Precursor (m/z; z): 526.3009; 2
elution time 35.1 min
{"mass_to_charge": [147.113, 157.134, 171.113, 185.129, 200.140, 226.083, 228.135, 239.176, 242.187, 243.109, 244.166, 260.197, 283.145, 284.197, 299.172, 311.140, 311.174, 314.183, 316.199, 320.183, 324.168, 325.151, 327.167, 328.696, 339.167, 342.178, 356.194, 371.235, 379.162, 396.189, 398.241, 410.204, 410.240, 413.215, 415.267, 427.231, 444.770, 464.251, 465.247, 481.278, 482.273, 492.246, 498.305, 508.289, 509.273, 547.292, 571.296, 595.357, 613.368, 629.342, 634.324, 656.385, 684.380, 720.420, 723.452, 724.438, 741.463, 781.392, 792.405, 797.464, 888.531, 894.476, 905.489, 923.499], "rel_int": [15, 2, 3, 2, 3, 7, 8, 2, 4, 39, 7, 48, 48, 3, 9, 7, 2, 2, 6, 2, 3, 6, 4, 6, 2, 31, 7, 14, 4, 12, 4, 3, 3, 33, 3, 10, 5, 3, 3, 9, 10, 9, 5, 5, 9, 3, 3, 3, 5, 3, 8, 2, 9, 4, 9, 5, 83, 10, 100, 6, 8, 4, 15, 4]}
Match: YFPRLDLK
Est. probability: 98%
Precursor error: +1.0 ppm | Intensity explained: 54% | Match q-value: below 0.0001
Ions assigned: y1 (147.113) | y2-H2O (242.187) | y2 (260.197) | a2 (283.145) | b2 (311.140) | y6++ (371.235) | y7++ (444.770) | int PRLD (482.273) | int RLDL (498.305) | int PRLDL (595.357) | y6-H2O (723.452) | y6-NH3 (724.438) | y6 (741.463) | b6 (792.405) | y7 (888.531) | b7 (905.489)

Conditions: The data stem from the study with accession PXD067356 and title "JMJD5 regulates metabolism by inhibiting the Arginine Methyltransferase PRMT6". The study covers Homo sapiens and Mus musculus. Experimental condition: genotype: JMJD5 catalytically dead mutant. Proteins were proteolysed with trypsin. The mass spectrometer used was Orbitrap Fusion Lumos, with HCD as the fragmentation method.